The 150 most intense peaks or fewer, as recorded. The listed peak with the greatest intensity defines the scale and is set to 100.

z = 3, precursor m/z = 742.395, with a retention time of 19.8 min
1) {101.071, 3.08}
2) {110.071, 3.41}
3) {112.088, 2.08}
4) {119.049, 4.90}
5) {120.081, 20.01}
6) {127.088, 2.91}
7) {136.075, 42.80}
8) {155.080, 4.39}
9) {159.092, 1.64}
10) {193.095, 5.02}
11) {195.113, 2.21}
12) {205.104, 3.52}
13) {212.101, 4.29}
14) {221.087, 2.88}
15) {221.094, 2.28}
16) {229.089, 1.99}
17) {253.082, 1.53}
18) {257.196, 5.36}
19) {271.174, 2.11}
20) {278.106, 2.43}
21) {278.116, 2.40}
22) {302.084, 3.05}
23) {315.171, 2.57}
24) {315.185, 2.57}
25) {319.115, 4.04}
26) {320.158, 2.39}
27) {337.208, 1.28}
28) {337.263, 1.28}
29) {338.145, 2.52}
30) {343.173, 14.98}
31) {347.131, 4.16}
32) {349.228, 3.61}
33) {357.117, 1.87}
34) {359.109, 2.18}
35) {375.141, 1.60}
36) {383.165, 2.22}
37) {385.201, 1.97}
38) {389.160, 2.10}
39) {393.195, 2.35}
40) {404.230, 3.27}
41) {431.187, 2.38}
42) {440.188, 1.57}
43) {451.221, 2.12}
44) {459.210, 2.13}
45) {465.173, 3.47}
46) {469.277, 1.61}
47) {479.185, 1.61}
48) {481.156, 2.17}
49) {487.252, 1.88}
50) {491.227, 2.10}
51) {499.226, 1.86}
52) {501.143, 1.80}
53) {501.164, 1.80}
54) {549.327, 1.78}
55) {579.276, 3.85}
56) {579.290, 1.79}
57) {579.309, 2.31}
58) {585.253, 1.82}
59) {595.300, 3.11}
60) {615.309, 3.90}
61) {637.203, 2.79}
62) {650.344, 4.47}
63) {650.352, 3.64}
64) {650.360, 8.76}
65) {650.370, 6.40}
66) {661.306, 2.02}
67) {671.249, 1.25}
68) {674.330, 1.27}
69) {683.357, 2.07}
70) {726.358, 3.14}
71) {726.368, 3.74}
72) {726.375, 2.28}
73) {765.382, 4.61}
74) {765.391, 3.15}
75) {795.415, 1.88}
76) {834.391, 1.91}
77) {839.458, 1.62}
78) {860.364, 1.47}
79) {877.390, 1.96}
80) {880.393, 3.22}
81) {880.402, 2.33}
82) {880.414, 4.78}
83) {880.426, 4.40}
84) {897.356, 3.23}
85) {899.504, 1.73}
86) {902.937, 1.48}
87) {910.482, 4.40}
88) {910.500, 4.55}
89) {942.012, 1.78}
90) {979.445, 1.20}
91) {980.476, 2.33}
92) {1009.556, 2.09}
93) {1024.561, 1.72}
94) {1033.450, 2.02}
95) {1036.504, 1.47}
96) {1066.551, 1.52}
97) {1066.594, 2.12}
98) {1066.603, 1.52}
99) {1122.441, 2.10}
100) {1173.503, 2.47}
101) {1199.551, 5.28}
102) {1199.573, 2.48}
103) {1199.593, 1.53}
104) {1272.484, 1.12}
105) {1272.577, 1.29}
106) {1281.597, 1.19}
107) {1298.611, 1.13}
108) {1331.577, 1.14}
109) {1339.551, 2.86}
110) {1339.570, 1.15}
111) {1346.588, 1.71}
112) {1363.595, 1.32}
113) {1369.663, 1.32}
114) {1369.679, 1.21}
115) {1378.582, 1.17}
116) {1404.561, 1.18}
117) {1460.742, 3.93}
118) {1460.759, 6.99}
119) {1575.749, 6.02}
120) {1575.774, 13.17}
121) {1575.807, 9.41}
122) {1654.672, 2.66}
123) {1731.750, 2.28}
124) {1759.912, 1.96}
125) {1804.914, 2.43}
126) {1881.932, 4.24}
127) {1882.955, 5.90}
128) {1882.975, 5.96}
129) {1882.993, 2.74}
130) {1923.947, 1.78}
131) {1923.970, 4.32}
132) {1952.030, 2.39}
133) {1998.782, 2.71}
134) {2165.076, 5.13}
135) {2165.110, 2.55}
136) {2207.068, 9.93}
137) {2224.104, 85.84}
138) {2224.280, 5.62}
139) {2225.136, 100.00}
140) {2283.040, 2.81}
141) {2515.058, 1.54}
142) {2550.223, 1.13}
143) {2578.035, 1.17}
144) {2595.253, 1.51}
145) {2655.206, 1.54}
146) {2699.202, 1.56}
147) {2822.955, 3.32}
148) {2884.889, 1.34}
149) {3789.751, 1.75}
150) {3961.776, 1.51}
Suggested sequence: RGEPRFIAVGYVDDTQFVR
Confidence: good
PTMs: none; Calculated mass: 2224.1389 Da; Matched intensity: 38%; Bonds covered: 7 of 18; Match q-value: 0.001; Organism: Homo sapiens; Precursor neutral mass: 2224.163 Da; Stretches of unproven order: R1-E3, P4-I7, A8-V9, G10-V12, T15-Q16, F17-R19
Fragment ions: y5 (650.360) | y6 (765.391) | y7 (880.414) | y10 (1199.573) | y12 (1369.679) | y16 (1882.975) | y16²⁺ (942.012) | b3 (343.173) | b13 (1460.759) | b14 (1575.807) | b16 (1804.914) | b16²⁺ (902.937) | y3-NH3 (404.230) | y11-NH3 (1281.597) | b4-NH3²⁺ (212.101) | b5-NH3 (579.309) | b6-NH3 (726.368) | b7-NH3 (839.458) | b8-NH3 (910.482) | b9-NH3 (1009.556) | b10-NH3 (1066.594) | p (2225.136) | imm(Q) (101.071) | imm(R-NH3) (112.088) | imm(F) (120.081) | imm(Y) (136.075)

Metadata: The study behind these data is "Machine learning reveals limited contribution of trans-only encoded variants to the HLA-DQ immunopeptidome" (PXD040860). The sample was prepared from Homo sapiens. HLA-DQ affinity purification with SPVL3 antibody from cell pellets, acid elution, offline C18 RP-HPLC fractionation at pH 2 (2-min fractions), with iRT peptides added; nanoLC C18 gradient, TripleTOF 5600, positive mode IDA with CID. The peptides were measured without protease digestion. The instrument in this experiment was TripleTOF 5600.